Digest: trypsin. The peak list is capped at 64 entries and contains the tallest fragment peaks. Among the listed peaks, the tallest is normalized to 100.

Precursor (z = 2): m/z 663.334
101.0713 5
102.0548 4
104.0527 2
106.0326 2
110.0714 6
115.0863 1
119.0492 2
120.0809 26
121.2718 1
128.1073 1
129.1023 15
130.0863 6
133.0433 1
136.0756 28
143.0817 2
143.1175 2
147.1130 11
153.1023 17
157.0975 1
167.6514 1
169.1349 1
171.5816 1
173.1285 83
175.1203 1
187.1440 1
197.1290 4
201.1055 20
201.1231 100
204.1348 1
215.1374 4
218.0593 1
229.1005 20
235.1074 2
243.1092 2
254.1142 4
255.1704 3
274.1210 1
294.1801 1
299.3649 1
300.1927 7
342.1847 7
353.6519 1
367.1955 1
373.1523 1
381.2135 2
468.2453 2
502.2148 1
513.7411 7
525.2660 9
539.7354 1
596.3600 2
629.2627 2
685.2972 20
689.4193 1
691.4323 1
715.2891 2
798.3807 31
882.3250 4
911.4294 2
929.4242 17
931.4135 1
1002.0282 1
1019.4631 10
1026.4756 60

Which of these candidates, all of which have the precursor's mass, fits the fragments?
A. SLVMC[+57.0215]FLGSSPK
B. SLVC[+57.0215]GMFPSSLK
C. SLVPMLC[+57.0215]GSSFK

It's C: SLVPMLC[+57.0215]GSSFK. In terms of matched b and y ions, the counts are 5 for A, 5 for B and 12 for C.

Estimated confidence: secure
Annotated peaks:
- imm(M), 104.0527
- imm(F), 120.0809
- y1-H2O+, 129.1023
- y1-NH3+, 130.0863
- imm(C(cam)), 133.0433
- y1+, 147.1130
- internal VP-CO, 169.1349
- a2+, 173.1285
- internal VP, 197.1290
- internal PM-CO, 201.1055
- b2+, 201.1231
- internal C[+57.0215]G, 218.0593
- internal PM, 229.1005
- internal SF, 235.1074
- internal LC[+57.0215], 274.1210
- y2+, 294.1801
- b3+, 300.1927
- internal PML, 342.1847
- y3+, 381.2135
- y4+, 468.2453
- internal PMLC[+57.0215], 502.2148
- y9++, 513.7411
- y5+, 525.2660
- y6+, 685.2972
- y7+, 798.3807
- y8+, 929.4242
- y9+, 1026.4756